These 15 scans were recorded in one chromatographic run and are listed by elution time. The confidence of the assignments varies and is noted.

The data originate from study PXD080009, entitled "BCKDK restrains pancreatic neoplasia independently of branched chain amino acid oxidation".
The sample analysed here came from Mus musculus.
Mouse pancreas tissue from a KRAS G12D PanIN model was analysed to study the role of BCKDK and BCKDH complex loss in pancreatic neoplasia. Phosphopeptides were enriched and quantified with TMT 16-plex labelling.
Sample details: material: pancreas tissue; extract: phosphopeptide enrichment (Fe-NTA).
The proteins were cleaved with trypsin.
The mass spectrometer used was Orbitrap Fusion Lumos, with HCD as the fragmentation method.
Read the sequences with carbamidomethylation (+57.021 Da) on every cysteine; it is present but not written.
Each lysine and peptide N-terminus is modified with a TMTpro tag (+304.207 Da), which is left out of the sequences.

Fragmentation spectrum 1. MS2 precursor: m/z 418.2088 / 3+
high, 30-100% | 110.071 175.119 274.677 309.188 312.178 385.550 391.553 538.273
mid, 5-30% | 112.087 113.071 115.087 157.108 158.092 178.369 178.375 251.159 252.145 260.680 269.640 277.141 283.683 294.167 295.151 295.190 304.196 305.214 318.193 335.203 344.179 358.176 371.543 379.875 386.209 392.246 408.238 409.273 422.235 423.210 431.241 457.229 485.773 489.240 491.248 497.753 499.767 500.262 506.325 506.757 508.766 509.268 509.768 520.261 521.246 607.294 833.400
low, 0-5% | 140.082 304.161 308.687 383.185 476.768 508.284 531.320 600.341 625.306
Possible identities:
#1 SRS(+79.97)PEHR	0.99
Mass error: -0.0 ppm | Order taken from the database: P4-E5
Assignments:
110.07  imm. H
112.09  imm. R-NH3
157.11  y1-H2O
158.09  y1-NH3
175.12  y1
269.64  y4++
274.68  b2++
294.17  y2-H2O
295.15  y2-NH3
305.21  tag ion
309.19  b3-H3PO4++
312.18  y2
358.18  b3++
385.55  precursor-H3PO4+++
392.25  b1
422.24  b5-H3PO4++
423.21  y3-H2O
520.26  y4-H2O
521.25  y4-NH3
531.32  b2-NH3
538.27  y4
607.29  y5-H3PO4

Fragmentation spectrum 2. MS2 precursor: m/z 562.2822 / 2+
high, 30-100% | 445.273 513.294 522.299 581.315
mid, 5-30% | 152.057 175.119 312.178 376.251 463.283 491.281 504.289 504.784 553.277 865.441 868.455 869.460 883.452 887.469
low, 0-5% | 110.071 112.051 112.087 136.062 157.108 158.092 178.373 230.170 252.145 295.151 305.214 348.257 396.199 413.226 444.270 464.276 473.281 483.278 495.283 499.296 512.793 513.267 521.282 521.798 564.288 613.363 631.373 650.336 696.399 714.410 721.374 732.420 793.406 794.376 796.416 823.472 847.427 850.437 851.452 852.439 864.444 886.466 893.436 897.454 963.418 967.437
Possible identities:
#1 AS(+79.97)PATHR	0.99
Mass error: -0.8 ppm | Order taken from the database: P3-A4
Assignments:
110.07  imm. H
112.09  imm. R-NH3
157.11  y1-H2O
158.09  y1-NH3
175.12  y1
295.15  y2-NH3
305.21  tag ion
312.18  y2
348.26  a1
376.25  b1
396.20  y3-NH3
413.23  y3
445.27  b2-H3PO4
513.29  precursor-H3PO4++
553.28  precursor-H2O++
564.29  y5-NH3
581.32  y5
613.36  b4-H3PO4
650.34  y6-H3PO4
714.41  b5-H3PO4
794.38  b5-H2O

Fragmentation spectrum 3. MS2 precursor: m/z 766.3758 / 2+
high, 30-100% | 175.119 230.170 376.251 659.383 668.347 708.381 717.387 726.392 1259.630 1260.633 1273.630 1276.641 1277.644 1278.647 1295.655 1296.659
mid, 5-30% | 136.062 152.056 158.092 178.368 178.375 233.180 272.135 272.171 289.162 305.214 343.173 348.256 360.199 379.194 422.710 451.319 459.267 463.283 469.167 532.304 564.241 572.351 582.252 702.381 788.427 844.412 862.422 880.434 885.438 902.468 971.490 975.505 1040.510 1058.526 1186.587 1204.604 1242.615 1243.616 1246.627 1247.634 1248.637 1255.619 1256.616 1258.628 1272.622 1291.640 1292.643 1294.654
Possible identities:
#1 ASS(+79.97)NESLVANR	0.99
Mass error: +0.4 ppm | Order taken from the database: none
Assignments:
158.09  y1-NH3
175.12  y1
272.14  y2-NH3
289.16  y2
305.21  tag ion
343.17  y3-NH3
348.26  a1
360.20  y3
376.25  b1
459.27  y4
463.28  b2
532.30  b3-H3PO4
572.35  y5
659.38  y6
717.39  precursor-H3PO4++
788.43  y7
862.42  b6-H3PO4
885.44  y8-NH3
902.47  y8
971.49  y9-H3PO4
975.51  b7-H3PO4
1058.53  y10-H3PO4

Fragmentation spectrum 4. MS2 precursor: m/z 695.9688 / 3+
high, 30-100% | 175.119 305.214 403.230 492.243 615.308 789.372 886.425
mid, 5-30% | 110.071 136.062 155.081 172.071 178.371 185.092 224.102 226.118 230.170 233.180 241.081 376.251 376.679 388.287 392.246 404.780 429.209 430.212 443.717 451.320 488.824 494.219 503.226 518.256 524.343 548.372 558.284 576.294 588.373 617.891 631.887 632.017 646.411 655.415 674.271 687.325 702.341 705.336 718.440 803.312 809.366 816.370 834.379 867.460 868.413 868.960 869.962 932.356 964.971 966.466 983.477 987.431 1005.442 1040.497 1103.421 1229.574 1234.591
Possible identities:
#1 SS(+79.97)DEENGPPSSPDLDR	0.95
Mass error: -0.7 ppm | Order taken from the database: S2-D3, L14-D15
Assignments:
155.08  int GP
172.07  int NG
175.12  y1
185.09  int PS
305.21  tag ion
392.25  b1
403.23  y3
443.72  y8++
492.24  y9++
518.26  y4
576.29  b3-H3PO4
615.31  y5
674.27  b3
702.34  y6
705.34  b4-H3PO4
789.37  y7
803.31  b4
834.38  b5-H3PO4
868.41  y8-H2O
886.43  y8
932.36  b5
983.48  y9
1005.44  b7-H3PO4
1040.50  y10
1103.42  b7

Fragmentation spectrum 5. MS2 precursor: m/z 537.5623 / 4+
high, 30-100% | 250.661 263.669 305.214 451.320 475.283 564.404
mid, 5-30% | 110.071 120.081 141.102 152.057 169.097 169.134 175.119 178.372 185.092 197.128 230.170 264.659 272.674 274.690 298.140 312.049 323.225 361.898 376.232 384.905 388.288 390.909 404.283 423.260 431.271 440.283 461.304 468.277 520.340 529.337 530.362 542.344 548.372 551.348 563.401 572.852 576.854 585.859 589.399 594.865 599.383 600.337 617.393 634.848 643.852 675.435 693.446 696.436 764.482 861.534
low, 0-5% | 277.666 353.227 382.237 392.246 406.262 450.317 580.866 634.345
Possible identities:
#1 TS(+79.97)PPKSPAELK	0.98
Mass error: -0.9 ppm | Order taken from the database: S2-K5
Assignments:
298.14  int PAE
305.21  tag ion
406.26  b1
431.27  y5++
451.32  y1
475.28  b2-H3PO4
551.35  b5-H3PO4++
564.40  y2
594.87  b6-H3PO4++
599.38  int PKS-H2O
600.34  b5++
617.39  int PKS
634.85  b6-H2O++
643.85  b6++
675.44  y3-H2O
693.45  y3
764.48  y4
861.53  y5

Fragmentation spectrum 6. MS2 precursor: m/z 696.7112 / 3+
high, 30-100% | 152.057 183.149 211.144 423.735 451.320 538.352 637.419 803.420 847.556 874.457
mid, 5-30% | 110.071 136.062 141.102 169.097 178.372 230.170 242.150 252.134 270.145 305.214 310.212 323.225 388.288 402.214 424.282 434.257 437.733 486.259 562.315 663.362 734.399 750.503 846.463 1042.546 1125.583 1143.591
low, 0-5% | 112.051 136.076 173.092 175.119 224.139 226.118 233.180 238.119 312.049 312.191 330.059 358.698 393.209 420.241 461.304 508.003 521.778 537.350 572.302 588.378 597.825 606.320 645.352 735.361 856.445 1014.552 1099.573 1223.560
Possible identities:
#1 EQTAS(+79.97)APATPLVSK	0.99
Mass error: -2.1 ppm | Order taken from the database: S5-T9
Assignments:
141.10  int AP-CO
169.10  int AP
173.09  int TA
183.15  int PL-CO
211.14  int PL
252.13  int PAT-H2O
270.15  int PAT
305.21  tag ion
310.21  y3-H2O++
312.19  int TPL
424.28  y5++
434.26  b1
451.32  y1
538.35  y2
562.32  b2
637.42  y3
645.35  b3-H2O
663.36  b3
734.40  b4
750.50  y4
803.42  b5-H3PO4
847.56  y5
874.46  b6-H3PO4
1042.55  b8-H3PO4
1143.59  b9-H3PO4
1223.56  b9-H2O

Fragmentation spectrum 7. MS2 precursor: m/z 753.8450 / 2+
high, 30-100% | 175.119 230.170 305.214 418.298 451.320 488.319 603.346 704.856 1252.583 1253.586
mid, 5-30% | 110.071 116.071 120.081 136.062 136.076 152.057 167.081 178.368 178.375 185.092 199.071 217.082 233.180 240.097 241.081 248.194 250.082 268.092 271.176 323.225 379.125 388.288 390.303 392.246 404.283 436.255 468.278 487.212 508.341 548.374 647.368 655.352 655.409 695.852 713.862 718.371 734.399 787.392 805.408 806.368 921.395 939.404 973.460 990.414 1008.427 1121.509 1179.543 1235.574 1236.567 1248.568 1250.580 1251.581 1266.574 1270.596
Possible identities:
#1 MGES(+79.97)DDSILR	0.99
Mass error: -0.2 ppm | Order taken from the database: G2-S4, S7-L9
Assignments:
175.12  y1
271.18  y2-NH3
305.21  tag ion
436.26  b1
488.32  y4
603.35  y5
704.86  precursor-H3PO4++
718.37  y6
787.39  y7-H3PO4
806.37  b5-H3PO4
921.40  b6-H3PO4
973.46  y9-H3PO4
1008.43  b7-H3PO4
1121.51  b8-H3PO4

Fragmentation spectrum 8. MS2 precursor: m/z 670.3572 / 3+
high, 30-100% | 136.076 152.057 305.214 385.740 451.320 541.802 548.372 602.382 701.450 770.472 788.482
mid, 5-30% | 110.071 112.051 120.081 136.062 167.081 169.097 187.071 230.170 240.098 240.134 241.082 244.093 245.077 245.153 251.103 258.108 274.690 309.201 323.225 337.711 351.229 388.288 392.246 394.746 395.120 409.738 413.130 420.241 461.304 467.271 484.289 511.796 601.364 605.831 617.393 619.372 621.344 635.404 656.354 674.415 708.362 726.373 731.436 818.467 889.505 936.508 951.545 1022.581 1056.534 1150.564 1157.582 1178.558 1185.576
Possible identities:
#1 SPLVSYAASGGS(+79.97)PK	0.98
Mass error: -1.5 ppm | Order taken from the database: P2-L3, A8-S12
Assignments:
136.08  imm. Y
251.10  int SY
274.69  y2++
305.21  tag ion
309.20  y3-H3PO4++
337.71  y4-H3PO4++
392.25  b1
409.74  y6-H3PO4++
451.32  y1
461.30  a2
548.37  y2
602.38  b3
617.39  y3-H3PO4
674.42  y4-H3PO4
701.45  b4
731.44  y5-H3PO4
770.47  b5-H2O
788.48  b5
818.47  y6-H3PO4
889.51  y7-H3PO4
951.55  b6
1022.58  b7

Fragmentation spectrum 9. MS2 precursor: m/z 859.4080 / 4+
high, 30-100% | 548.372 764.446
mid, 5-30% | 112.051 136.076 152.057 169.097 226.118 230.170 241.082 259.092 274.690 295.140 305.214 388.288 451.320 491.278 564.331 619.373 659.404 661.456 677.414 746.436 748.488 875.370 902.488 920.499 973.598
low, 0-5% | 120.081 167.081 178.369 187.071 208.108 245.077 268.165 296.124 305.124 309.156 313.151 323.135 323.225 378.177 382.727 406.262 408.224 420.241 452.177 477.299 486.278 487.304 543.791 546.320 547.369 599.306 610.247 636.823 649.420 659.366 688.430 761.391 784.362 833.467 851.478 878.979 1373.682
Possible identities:
#1 TASISSS(+79.97)PSEGT(+79.97)PAVGSYGCTPQSLPK	0.35
#2 TASISSS(+79.97)PSEGTPAVGSYGCT(+79.97)PQSLPK	0.15
#3 TASISSS(+79.97)PSEGTPAVGS(+79.97)YGCTPQSLPK	0.10
#4 TASISSS(+79.97)PS(+79.97)EGTPAVGSYGCTPQSLPK	0.10
Assignments (best match):
136.08  imm. Y
169.10  int PA
187.07  int EG
226.12  int PQ
268.17  int PAV
274.69  y2++
295.14  int PQS-H2O
305.21  tag ion
313.15  int PQS
406.26  b1
451.32  y1
477.30  b2
487.30  y6++
546.32  b3-H2O
548.37  y2
564.33  b3
649.42  a4
659.40  b4-H2O
661.46  y3
677.41  b4
746.44  b5-H2O
748.49  y4
764.45  b5
833.47  b6-H2O
851.48  b6
920.50  b7-H3PO4
973.60  y6

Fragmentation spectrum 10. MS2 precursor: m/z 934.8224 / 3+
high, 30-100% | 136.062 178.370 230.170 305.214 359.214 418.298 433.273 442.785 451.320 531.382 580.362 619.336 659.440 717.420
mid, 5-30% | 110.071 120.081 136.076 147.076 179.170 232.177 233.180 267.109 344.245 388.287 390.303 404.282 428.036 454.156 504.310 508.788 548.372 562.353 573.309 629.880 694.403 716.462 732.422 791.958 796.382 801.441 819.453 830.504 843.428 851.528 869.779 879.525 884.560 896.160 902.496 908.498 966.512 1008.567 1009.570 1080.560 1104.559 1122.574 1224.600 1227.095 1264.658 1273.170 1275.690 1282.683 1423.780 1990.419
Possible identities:
#1 QADLSFSS(+79.97)PVEMKNEK	0.70
#2 QADLSFS(+79.97)SPVEMKNEK	0.30
Assignments (best match):
120.08  imm. F
305.21  tag ion
433.27  b1
451.32  y1
504.31  b2
562.35  y2-H2O
580.36  y2
619.34  b3
694.40  y3
732.42  b4
791.96  y8++
801.44  b5-H2O
819.45  b5
966.51  b6
1122.57  b8-H3PO4

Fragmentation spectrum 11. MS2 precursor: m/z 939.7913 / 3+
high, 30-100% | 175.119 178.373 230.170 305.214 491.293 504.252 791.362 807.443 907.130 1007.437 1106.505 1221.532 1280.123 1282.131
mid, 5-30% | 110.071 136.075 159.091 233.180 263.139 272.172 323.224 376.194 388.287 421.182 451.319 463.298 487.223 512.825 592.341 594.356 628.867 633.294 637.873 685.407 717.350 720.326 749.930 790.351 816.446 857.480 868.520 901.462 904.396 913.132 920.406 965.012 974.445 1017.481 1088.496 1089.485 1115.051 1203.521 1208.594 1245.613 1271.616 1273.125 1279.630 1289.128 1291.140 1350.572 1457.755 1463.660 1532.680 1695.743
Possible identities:
#1 WTKYS(+79.97)LEDVSEASEQSNR	0.99
Mass error: +0.2 ppm | Order taken from the database: S16-N17
Assignments:
136.08  imm. Y
159.09  imm. W
175.12  y1
305.21  tag ion
376.19  y3
463.30  a1
487.22  y4-NH3
491.29  b1
504.25  y4
512.83  b3++
592.34  b2
594.36  b4++
628.87  b5-H3PO4++
633.29  y5
685.41  b6-H3PO4++
720.33  y6
749.93  b7-H3PO4++
791.36  y7
807.44  b8-H3PO4++
907.13  precursor-H3PO4+++
920.41  y8
965.01  b11-H3PO4++
1007.44  y9
1088.50  y10-H2O
1089.49  y10-NH3
1106.51  y10
1115.05  y17-H3PO4++
1203.52  y11-H2O
1221.53  y11
1273.13  b17-H3PO4++
1350.57  y12
1463.66  y13
1532.68  y14-H3PO4
1695.74  y15-H3PO4

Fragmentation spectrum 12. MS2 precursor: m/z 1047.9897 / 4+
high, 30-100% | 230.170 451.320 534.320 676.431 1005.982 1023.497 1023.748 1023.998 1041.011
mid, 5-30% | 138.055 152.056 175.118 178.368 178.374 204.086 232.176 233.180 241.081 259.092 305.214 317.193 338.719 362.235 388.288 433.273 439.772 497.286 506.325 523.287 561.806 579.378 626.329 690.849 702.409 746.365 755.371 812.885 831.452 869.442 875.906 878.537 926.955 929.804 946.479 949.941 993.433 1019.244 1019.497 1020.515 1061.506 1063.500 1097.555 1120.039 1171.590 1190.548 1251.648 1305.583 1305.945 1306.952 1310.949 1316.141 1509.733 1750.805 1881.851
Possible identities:
#1 GATPAEDDEDKDIDLFGS(+79.97)DEEEEDKEAAR	0.99
Mass error: -1.6 ppm | Order taken from the database: P4-A5, I13-D14, F16-S18, K25-E26
Assignments:
175.12  y1
241.08  int EE-H2O
259.09  int EE
305.21  tag ion
317.19  y3
362.24  b1
433.27  b2
439.77  y5++
497.29  y6++
506.33  a3
534.32  b3
561.81  y7++
626.33  y8++
690.85  y9++
702.41  b5
746.37  y10-H2O++
755.37  y10++
812.89  y11++
831.45  b6
869.44  b11++
875.91  y13-H3PO4++
878.54  y5
926.96  b12++
946.48  b7
1005.98  y15-H3PO4++
1023.50  precursor-H3PO4++++
1023.75  precursor-H3PO4++++ iso1
1024.00  precursor-H3PO4++++ iso2
1041.01  b14++
1061.51  b8
1063.50  y16-H3PO4++
1097.56  b15++
1120.04  y17-H3PO4++
1190.55  b9
1251.65  y8
1305.58  b10
1509.73  y10
1750.81  y13-H3PO4

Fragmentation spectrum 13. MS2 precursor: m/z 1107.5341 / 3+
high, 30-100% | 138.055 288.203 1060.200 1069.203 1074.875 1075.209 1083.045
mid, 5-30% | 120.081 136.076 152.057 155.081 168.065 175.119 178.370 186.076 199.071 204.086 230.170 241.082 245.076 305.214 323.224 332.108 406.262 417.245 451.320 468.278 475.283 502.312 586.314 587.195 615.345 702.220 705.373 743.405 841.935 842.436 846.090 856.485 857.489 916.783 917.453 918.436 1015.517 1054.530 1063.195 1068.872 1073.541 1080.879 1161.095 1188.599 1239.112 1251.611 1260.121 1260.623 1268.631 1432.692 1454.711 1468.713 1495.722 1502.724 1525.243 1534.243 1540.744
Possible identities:
#1 TS(+79.97)PDSERPPASEPVWERPWSVEEIR	0.50
#2 TSPDS(+79.97)ERPPASEPVWERPWSVEEIR	0.25
#3 TSPDSERPPAS(+79.97)EPVWERPWSVEEIR	0.10
Assignments (best match):
175.12  y1
288.20  y2
305.21  tag ion
332.11  int DSE
406.26  b1
417.25  y3
475.28  b2-H3PO4
586.31  y9++
841.94  y13++
842.44  y13++ iso1
916.78  y23+++
1015.52  y8
1073.54  y18-H2O++
1074.88  precursor-H3PO4+++
1075.21  precursor-H3PO4+++ iso1
1260.12  y21-NH3++
1260.62  y21-NH3++ iso1
1268.63  y21++
1540.74  b12-H3PO4

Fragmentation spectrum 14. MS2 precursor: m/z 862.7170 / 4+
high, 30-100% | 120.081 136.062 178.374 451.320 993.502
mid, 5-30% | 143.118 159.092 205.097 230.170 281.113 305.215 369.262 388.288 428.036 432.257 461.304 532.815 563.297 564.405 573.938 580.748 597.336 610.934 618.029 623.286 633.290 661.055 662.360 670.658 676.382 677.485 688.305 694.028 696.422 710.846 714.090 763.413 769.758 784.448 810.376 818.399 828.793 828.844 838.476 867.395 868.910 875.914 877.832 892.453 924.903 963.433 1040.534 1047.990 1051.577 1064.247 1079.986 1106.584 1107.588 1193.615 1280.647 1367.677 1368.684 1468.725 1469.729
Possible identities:
#1 KTT(+79.97)KESLAQTSSSITESLMGISR	0.40
#2 KTTKES(+79.97)LAQTSSSITESLMGISR	0.30
#3 KT(+79.97)TKESLAQTSSSITESLMGISR	0.30
Assignments (best match):
305.22  tag ion
369.26  b1++
432.26  y4
461.30  b3-H3PO4++
563.30  y5
618.03  b8+++
676.38  y6
763.41  y7
892.45  y8
993.50  y9
1106.58  y10
1193.62  y11
1280.65  y12
1367.68  y13
1368.68  y13 iso1
1468.73  y14
1469.73  y14 iso1

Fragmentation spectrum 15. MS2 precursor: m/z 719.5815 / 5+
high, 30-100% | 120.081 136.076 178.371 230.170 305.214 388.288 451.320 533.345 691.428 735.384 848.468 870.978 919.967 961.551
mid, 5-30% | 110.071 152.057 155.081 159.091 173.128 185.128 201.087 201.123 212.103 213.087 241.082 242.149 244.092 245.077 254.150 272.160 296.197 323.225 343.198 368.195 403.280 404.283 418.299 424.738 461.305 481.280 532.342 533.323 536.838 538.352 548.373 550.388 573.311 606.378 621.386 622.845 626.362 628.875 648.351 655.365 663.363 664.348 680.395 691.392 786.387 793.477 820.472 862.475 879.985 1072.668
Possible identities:
#1 TEEAILIS(+79.97)LAALQPGLTQVGSRPAS(+79.97)PLSGPR	0.25
#2 TEEAILISLAALQPGLTQVGS(+79.97)RPAS(+79.97)PLSGPR	0.15
#3 TEEAILIS(+79.97)LAALQPGLTQVGS(+79.97)RPASPLSGPR	0.05
#4 TEEAILIS(+79.97)LAALQPGLT(+79.97)QVGSRPASPLSGPR	0.05
Assignments (best match):
254.15  int GLT-H2O
272.16  int GLT
305.21  tag ion
343.20  int LTQ
626.36  y6
664.35  b3
735.38  b4
786.39  y15-H2O++
820.47  a5
848.47  b5
879.99  y18-H3PO4++
919.97  y18-H2O++
961.55  b6